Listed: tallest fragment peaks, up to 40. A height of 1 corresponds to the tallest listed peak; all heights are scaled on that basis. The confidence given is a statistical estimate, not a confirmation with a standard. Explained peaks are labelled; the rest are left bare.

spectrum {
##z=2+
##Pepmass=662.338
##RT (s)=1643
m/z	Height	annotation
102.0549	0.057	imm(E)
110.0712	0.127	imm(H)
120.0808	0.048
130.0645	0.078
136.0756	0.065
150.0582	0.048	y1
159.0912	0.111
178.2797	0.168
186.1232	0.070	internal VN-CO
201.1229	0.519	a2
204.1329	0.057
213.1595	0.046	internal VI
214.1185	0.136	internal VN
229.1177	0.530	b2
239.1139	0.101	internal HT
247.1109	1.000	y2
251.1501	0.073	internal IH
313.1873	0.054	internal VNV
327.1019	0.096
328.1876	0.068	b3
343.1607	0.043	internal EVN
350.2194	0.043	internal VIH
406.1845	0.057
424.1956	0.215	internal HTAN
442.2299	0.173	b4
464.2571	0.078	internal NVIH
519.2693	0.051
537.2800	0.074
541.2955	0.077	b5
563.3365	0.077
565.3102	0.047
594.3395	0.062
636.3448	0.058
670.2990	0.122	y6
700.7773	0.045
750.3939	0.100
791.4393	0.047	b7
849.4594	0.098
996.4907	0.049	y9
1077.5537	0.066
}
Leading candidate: VEVNVIHTANPM - firm, 99%
Mods: none; Theoretical neutral mass: 1322.6653 Da; Cleavages seen: 8 of 11; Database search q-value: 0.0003; From protein: Calsyntenin-1 (CLSTN1, O94985); Protein positions: 808-819; Species: Homo sapiens; Observed mass: 1322.661 Da; Specificity: one end was not made by the enzyme; Residues the ladder does not order: V1-E2, T8-N10

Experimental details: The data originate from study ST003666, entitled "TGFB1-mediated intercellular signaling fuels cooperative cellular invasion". Species: Homo sapiens. Sample conditions: material: conditioned medium; strain: leader subpopulation. Digest: trypsin. The measurements used Thermo Orbitrap Fusion Lumos Tribrid as the mass spectrometer and HCD for fragmentation.